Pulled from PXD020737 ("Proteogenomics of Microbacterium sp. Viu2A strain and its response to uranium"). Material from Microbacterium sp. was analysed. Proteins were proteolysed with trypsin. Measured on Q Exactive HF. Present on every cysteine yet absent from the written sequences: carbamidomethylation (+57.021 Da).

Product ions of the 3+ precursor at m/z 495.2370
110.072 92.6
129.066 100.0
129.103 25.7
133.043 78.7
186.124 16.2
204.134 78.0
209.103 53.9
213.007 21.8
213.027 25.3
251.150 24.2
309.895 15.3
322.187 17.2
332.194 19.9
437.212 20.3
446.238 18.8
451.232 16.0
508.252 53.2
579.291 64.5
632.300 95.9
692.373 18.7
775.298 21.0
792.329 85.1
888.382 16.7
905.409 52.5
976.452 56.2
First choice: AGEIHAICGENGAGK
Confidence: confident, 99%
Chemical formula: C60H98N20O22S | Bond coverage: 8 of 14 | Precursor neutral mass: 1482.689 Da
Fragment assignments:
204.134	y2
332.194	y4
446.238	y5
632.300	y7
792.329	y8
905.409	y9
976.452	y10
129.066	b2
508.252	b5
579.291	b6
692.373	b7
129.103	y1-H2O
186.124	y2-H2O
775.298	y8-NH3
888.382	y9-NH3
209.103	HA internal
251.150	IH internal
322.187	IHA internal
437.212	GEIH internal
451.232	EIHA internal
110.072	immonium H
133.043	immonium C(cam)